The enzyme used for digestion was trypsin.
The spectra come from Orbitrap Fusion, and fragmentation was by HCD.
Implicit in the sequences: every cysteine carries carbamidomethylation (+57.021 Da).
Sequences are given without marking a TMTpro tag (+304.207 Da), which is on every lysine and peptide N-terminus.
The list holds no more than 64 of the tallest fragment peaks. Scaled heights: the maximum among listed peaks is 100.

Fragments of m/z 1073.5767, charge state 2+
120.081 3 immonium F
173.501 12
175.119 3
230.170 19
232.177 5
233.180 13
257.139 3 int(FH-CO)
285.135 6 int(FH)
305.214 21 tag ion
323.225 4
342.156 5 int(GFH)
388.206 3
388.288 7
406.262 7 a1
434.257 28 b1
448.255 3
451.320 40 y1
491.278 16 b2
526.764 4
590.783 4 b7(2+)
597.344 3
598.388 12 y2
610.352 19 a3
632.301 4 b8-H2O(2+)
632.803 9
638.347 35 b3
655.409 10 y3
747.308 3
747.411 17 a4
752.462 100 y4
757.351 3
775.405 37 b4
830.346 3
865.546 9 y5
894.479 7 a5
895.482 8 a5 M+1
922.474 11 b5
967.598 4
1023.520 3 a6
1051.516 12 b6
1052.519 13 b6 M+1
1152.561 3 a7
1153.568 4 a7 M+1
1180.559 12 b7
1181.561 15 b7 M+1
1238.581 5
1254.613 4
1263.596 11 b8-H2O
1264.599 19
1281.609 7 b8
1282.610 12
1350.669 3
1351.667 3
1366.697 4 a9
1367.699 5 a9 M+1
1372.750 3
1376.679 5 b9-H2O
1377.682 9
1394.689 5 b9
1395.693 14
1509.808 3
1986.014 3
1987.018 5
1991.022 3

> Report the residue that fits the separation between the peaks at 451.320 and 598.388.
gap=147.068; residue=phenylalanine (F); residue mass=147.068

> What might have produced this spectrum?
EGFHFEETLPGFK
Match probability: 99%
Runners-up: nothing close

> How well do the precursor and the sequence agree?
Error -0.2 ppm vs. calculated m/z 1073.5769.

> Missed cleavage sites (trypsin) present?
None.

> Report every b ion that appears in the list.
b1, b2, b3, b4, b5, b6, b7, b8 and b9.